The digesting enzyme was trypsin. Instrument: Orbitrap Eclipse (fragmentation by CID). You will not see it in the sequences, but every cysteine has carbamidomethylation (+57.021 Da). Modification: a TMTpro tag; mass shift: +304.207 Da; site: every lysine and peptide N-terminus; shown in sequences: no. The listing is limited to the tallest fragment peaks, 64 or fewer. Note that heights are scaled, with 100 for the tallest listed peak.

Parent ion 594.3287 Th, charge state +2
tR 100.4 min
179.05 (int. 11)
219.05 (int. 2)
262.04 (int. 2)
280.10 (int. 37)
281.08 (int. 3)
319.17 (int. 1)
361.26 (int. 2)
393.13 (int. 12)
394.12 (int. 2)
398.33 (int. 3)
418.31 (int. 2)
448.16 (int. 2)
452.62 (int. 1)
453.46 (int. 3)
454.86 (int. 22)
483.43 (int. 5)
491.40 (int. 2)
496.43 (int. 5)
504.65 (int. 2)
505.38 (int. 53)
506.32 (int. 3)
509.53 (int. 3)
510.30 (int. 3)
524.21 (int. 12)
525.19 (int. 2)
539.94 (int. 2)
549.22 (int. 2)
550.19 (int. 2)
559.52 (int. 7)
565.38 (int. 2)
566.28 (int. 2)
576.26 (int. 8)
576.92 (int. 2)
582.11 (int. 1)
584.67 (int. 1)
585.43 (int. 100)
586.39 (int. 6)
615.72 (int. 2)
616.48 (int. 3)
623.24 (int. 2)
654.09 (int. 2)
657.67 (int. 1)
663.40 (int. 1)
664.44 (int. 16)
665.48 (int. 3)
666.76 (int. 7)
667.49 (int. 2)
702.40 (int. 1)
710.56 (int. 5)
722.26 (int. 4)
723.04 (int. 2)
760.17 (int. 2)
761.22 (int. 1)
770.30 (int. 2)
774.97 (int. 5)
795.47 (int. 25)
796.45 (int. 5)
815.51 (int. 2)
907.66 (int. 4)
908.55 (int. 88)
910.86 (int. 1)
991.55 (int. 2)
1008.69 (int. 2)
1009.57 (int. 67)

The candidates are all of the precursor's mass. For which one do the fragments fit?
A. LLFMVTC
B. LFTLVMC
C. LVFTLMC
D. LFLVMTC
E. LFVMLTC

The answer is E. Tally of matched b and y ions: 5 for A, 4 for B, 5 for C, 6 for D and 9 for E.

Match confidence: 98%
Fragment annotation:
y1 179.05
y2 280.10
b1 418.31
y4 524.21
b2 565.38
b3 664.44
b4 795.47
b5 908.55
b6 1009.57